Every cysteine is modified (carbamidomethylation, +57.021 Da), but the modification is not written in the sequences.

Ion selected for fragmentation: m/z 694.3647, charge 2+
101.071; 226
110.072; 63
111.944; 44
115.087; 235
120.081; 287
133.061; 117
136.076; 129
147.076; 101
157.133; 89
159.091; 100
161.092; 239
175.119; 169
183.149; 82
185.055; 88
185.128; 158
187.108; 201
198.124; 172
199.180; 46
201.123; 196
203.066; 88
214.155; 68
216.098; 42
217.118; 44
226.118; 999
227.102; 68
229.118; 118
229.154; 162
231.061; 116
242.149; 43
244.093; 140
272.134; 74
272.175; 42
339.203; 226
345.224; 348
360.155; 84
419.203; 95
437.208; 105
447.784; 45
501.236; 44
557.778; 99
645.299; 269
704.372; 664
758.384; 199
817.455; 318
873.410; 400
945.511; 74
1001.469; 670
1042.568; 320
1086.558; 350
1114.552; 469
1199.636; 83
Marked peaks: 161.092 y2 +AA | 272.134 b2 +DR | 419.203 b3 +F | 645.299 b5 +PE | 758.384 b6 +L | 873.410 b7 +D | 437.208 b7^2+ | 1001.469 b8 +Q | 501.236 b8^2+ | 1114.552 b9 +L | 557.778 b9^2+ | 1086.558 a9 | 101.071 immonium Q | 120.081 immonium F
ID: DRFPELDQLIAA
Confidence: very high
Formula: C62H98N16O20
Precursor error: +0.4 ppm
Share of listed intensity explained: 37%
Cleavages seen: 8 of 11
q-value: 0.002
Protein's organism: Synechococcus elongatus
Order taken from the database: D1-R2, P4-E5

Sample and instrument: Sample from Synechococcus elongatus PCC 7942 = FACHB-805. The sample: strain: PCC 7942; material: isolated thylakoid membranes; genotype: wild type; medium: BG11; treatment: growth light (40 µmol photons m-2 s-1); time: 14 days. The proteins underwent trypsin digestion. The spectra were recorded on Q Exactive.